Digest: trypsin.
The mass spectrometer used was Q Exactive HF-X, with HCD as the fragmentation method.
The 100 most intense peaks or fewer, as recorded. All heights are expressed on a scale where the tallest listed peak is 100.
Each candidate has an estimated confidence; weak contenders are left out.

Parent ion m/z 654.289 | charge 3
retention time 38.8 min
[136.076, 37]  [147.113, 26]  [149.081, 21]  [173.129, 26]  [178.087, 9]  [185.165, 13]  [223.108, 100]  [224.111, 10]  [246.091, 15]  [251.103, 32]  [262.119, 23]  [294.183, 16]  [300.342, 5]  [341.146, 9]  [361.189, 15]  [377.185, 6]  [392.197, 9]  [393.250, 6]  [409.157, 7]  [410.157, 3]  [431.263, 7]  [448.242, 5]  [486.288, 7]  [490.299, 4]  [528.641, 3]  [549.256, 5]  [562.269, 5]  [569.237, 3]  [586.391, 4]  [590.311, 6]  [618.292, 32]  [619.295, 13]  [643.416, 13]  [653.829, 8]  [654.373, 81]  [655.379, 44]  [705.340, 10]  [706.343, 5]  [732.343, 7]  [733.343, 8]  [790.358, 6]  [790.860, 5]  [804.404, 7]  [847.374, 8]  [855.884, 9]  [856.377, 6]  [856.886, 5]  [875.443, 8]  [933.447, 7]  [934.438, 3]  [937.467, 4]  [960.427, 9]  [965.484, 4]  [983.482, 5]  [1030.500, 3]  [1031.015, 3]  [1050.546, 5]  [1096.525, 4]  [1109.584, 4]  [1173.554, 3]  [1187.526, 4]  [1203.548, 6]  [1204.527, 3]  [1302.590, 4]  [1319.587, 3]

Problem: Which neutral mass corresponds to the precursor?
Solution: M = (m/z − 1.00728) × 3 = 1959.845 Da.

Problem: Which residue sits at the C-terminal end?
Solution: K (lysine).

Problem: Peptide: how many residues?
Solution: It has 16 residues.

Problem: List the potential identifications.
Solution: SYMNYVDKNNNPENMK
Estimated confidence: near certain, 99%

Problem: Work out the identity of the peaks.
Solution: [(147.113, "y1"), (392.197, "y3"), (618.292, "y5"), (732.343, "y6"), (960.427, "y8"), (1203.548, "y10"), (733.343, "y12^2"), (790.358, "y13^2"), (855.884, "y14^2"), (251.103, "b2"), (847.374, "y14-NH3^2"), (223.108, "a2"), (246.091, "internal MN"), (341.146, "internal NPE"), (377.185, "internal NYV"), (409.157, "internal YMN"), (136.076, "Y immonium"), (224.111, "a2 isotope"), (410.157, "internal YMN isotope"), (619.295, "y5 isotope"), (790.860, "y13^2 isotope")]

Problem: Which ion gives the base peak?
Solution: The ion observed at m/z 223.108 is a2. It represents the first 2 residues (SY), charge 1+, minus CO.

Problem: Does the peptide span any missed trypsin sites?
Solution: 1: after K8.

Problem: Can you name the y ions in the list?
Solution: y1, y3, y5, y6, y8, y10, y12, y13 and y14.